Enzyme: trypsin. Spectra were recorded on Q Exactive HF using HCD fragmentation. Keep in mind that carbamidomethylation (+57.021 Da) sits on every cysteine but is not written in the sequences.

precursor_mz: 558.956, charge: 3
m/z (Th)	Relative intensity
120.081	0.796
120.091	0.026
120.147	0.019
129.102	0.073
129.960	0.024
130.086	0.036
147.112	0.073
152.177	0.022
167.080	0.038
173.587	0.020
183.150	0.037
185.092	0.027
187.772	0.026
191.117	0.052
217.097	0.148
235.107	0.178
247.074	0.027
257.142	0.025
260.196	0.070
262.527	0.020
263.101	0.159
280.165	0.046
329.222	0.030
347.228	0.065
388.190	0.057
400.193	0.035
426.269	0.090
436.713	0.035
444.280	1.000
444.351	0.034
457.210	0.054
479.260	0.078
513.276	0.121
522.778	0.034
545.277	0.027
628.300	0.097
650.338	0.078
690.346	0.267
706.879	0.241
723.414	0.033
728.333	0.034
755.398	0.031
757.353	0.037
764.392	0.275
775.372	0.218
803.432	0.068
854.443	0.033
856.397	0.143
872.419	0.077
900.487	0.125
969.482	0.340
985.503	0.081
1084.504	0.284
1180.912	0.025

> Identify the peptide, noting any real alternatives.
FDIQRDPLMDPSLK
Estimated confidence: almost certain

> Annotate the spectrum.
120.081 Imm-F
129.102 y1-H2O
130.086 y1-NH3
147.112 y1
167.080 int. PS-H2O
185.092 int. PS
235.107 a2
247.074 int. MD
260.196 y2
263.101 b2
347.228 y3
388.190 b6 2+
400.193 int. QRD
426.269 y4-H2O
436.713 b7 2+
444.280 y4
457.210 int. DPLM
513.276 int. DIQR
650.338 y11 2+
690.346 y6
706.879 y12 2+
757.353 b6-H2O
764.392 y13 2+
775.372 b6
803.432 y7
872.419 b7
900.487 y8
985.503 b8

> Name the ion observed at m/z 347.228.
Ion y3 is the peak at m/z 347.228: the last 3 residues (SLK), charge 1+.

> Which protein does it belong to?
Intestinal-type alkaline phosphatase (Iap, P24822, Mus musculus), residues 295 to 308 (shared; other genes: 1).